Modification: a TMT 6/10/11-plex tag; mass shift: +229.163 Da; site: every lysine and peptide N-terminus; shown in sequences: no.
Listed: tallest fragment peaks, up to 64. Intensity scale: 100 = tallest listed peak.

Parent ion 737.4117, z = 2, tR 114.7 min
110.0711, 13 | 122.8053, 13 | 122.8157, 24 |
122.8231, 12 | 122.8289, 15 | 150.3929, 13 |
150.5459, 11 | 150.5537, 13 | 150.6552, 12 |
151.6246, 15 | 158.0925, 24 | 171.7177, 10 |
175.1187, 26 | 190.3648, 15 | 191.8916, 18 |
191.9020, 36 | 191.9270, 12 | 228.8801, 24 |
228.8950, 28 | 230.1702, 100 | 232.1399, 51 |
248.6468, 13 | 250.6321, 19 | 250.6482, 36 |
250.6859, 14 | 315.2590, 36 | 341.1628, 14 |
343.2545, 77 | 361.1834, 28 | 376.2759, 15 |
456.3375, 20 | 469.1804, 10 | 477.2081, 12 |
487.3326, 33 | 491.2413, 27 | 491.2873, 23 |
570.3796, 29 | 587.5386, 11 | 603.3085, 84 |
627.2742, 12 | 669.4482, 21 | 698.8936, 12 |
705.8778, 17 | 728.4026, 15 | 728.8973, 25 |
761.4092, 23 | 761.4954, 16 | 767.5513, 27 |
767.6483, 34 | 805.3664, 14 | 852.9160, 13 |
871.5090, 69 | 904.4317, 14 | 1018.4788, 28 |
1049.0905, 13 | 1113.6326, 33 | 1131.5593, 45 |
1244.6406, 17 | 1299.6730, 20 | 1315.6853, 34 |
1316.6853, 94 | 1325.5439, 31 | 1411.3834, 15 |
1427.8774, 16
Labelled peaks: 158.0925 (y1-NH3) | 175.1187 (y1) | 230.1702 (whole tag) | 232.1399 (y2) | 315.2590 (a1) | 343.2545 (b1) | 361.1834 (y3) | 456.3375 (b2) | 570.3796 (b3) | 603.3085 (y5) | 669.4482 (b4) | 728.4026 (prec-H2O(2+)) | 728.8973 (prec-NH3(2+)) | 805.3664 (y7) | 871.5090 (b6) | 904.4317 (y8) | 1018.4788 (y9) | 1113.6326 (b8) | 1131.5593 (y10)
Best match: LINVSDLEEGR - secure, 99%
PTMs: only the fixed ones | Elemental formula: C60[13C]4H109N16[15N]O22 | Monoisotopic mass: 1472.8038 Da | Precursor error: +3.4 ppm | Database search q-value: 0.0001 | Neutral mass: 1472.809 Da | Residues the ladder does not order: S5-D6, L7-E8

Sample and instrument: Sample from Lacticaseibacillus rhamnosus. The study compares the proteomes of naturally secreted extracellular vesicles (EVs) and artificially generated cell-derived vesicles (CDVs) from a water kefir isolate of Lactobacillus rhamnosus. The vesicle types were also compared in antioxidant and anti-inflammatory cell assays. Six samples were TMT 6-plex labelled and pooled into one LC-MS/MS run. Digestion protease: trypsin. The spectra were recorded with HCD fragmentation.